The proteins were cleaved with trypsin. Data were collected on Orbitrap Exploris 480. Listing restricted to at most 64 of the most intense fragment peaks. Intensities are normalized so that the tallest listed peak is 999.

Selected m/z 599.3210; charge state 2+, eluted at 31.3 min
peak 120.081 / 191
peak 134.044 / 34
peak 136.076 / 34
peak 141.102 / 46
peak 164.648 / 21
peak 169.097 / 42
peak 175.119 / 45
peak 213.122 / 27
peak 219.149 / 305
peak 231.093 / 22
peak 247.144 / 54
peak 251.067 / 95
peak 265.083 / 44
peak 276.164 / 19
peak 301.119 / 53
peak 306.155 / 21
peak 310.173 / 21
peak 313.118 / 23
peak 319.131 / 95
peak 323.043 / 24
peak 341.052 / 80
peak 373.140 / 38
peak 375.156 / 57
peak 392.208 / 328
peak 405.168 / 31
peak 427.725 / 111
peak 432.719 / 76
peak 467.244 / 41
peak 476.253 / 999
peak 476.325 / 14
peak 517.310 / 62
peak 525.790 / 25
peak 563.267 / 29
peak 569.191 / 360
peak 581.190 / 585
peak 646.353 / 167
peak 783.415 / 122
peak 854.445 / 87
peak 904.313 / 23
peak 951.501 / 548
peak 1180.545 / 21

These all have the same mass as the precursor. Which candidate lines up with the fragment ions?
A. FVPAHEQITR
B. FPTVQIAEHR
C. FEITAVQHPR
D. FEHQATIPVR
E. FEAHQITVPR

The answer is A, FVPAHEQITR.

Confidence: almost certain, 99%
Ions assigned: 120.08 immonium F, 141.10 internal PA-CO, 169.10 internal PA, 175.12 y1, 219.15 a2, 247.14 b2, 276.16 y2, 306.16 internal PAH, 392.21 y6^2, 427.73 y7^2, 467.24 y8-H2O^2, 476.25 y8^2, 517.31 y4, 525.79 y9^2, 646.35 y5, 783.42 y6, 854.45 y7, 951.50 y8